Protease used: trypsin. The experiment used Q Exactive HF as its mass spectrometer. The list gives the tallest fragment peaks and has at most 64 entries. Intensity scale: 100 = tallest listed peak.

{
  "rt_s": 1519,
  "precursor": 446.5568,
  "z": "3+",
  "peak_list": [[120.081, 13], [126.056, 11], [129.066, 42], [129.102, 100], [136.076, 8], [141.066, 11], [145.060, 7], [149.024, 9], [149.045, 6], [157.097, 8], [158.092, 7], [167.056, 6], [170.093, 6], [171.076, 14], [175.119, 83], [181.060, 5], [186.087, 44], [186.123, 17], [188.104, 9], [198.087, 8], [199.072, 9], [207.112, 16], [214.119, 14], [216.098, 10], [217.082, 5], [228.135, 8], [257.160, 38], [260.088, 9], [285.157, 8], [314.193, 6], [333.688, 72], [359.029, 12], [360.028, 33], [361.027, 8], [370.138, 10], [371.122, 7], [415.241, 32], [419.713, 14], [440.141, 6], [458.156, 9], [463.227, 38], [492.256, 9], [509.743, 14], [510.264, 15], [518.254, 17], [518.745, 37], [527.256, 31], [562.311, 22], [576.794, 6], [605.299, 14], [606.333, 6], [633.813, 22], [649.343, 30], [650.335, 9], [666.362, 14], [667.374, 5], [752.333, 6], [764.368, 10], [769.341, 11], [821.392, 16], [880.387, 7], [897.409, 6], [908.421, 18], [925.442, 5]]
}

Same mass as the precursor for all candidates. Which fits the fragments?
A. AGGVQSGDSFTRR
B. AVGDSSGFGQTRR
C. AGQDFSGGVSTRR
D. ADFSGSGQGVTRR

Candidate A, AGGVQSGDSFTRR. b and y ions matched to peaks: 13 for A, 3 for B, 4 for C and 2 for D.

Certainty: firm
Assignments: 129.102: GV-CO internal, 175.119: y1, 333.688: y5++, 186.087: b3, 129.066: b2, 257.160: a4, 463.227: y8++, 518.745: y9-NH3++, 415.241: y3-NH3, 527.256: y9++, 649.343: y5-NH3, 633.813: y12++, 562.311: y4-NH3, 908.421: y8-NH3, 518.254: y9-H2O++, 821.392: y7-NH3, 666.362: y5, 214.119: GGV internal, 419.713: y7++, 605.299: y11++, 120.081: Imm-F, 216.098: QS internal, 764.368: y6-NH3, 260.088: SGD internal, 492.256: SFTR internal, 188.104: QS-CO internal, 157.097: GV internal, 285.157: b4, 198.087: QS-H2O internal, 228.135: VQ internal, 158.092: a3, 145.060: SG internal, 576.794: y10++, 314.193: y2-NH3, 925.442: y8